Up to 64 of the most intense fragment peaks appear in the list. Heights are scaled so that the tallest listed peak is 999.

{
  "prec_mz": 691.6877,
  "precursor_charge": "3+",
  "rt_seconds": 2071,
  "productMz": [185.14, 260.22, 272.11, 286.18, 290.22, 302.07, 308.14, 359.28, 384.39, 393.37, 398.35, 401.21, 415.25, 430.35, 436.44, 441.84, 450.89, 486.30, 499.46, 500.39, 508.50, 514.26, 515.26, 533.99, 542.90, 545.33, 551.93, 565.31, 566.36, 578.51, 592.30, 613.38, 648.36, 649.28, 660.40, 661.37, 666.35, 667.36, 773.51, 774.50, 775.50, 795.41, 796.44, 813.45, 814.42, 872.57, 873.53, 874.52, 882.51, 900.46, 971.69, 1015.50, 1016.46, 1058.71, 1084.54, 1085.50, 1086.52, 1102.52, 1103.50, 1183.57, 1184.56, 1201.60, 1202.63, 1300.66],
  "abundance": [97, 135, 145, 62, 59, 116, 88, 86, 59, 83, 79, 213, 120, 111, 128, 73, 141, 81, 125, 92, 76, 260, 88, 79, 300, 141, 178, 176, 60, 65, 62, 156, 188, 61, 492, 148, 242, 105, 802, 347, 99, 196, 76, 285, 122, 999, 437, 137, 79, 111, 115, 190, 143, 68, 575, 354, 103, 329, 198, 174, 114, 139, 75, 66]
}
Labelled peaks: 260.22 [y2 +IK] | 359.28 [y3 +V] | 430.35 [y4 +A] | 545.33 [y5 +D] | 660.40 [y6 +D] | 773.51 [y7 +I] | 872.57 [y8 +V] | 971.69 [y9 +V] | 486.30 [y9 2+] | 1058.71 [y10 +S] | 308.14 [b3 +AVH] | 565.31 [b6 +GAE] | 666.35 [b7 +T] | 813.45 [b8 +F] | 900.46 [b9 +S] | 450.89 [b9 2+] | 1015.50 [b10 +D] | 508.50 [b10 2+] | 1102.52 [b11 +S] | 551.93 [b11 2+] | 1201.60 [b12 +V] | 1300.66 [b13 +V] | 578.51 [y11-H2O 2+] | 290.22 [b3-H2O] | 648.36 [b7-H2O] | 795.41 [b8-H2O] | 882.51 [b9-H2O] | 499.46 [b10-H2O 2+] | 1084.54 [b11-H2O] | 542.90 [b11-H2O 2+] | 1183.57 [b12-H2O] | 592.30 [b12-H2O 2+] | 566.36 [b6 isotope] | 649.28 [b7-H2O isotope] | 661.37 [y6 isotope] | 667.36 [b7 isotope] | 774.50 [y7 isotope] | 796.44 [b8-H2O isotope] | 814.42 [b8 isotope] | 873.53 [y8 isotope] | 1016.46 [b10 isotope] | 1085.50 [b11-H2O isotope] | 1103.50 [b11 isotope] | 1184.56 [b12-H2O isotope] | 1202.63 [b12 isotope]
Match: AVHGAETFSDSVVIDDAVIK, 0.99
Modifications: none | Molecular formula: C91H145N23O32 | Monoisotopic mass: 2072.0426 Da | Error: -0.6 ppm | Intensity explained: 81% | Cleavages seen: 14 of 19 | Precursor neutral mass: 2072.041 Da

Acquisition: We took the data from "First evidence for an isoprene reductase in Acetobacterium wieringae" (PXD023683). Conditions of this sample: organism: enrichment culture (Acetobacterium wieringae and Comamonas sp.); material: cells; medium: H2/bicarbonate minimal medium; treatment: no isoprene; time: 10 days. Proteolysis was carried out with trypsin. Recorded with HCD fragmentation (instrument: Orbitrap Fusion Lumos). Fragment masses are of low resolution, good to about 0.5 m/z.